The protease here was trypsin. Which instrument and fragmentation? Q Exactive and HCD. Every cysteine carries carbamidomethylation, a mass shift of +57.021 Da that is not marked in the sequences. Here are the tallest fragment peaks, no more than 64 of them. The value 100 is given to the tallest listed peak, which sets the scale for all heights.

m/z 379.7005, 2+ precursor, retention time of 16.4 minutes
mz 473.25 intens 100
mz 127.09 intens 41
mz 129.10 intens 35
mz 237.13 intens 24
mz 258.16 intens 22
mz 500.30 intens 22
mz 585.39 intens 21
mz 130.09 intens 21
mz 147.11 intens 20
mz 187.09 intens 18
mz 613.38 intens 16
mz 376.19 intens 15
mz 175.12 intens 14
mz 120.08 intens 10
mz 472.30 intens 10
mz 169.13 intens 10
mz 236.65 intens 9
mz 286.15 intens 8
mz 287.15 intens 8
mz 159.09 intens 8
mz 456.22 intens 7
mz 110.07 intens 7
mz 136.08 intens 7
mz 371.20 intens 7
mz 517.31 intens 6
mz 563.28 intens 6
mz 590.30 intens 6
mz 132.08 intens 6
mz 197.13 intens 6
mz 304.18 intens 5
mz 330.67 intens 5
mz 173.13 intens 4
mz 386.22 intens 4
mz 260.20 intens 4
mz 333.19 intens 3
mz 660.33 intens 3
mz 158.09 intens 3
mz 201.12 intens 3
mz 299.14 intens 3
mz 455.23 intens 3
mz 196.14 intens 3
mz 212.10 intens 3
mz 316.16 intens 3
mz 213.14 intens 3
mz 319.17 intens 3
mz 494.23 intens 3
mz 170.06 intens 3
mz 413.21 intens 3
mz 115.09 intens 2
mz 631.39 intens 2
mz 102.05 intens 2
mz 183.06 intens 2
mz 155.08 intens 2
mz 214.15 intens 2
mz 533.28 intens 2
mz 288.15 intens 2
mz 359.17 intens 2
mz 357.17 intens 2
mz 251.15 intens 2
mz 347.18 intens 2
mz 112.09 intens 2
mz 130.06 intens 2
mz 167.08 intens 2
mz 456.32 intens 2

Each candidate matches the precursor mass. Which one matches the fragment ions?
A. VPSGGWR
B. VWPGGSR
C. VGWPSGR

The answer is B, VWPGGSR. Looking at matched b and y ions, we get 2 for A, 6 for B and 2 for C.

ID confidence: 0.95
What each peak is:
imm. R-NH3 112.09
y1-NH3 158.09
imm. W 159.09
y1 175.12
PGG internal 212.10
y5^2 237.13
a2 258.16
b2 286.15
PGGS internal 299.14
y3 319.17
y4-NH3 359.17
y4 376.19
y5-H2O 455.23
y5-NH3 456.22
y5 473.25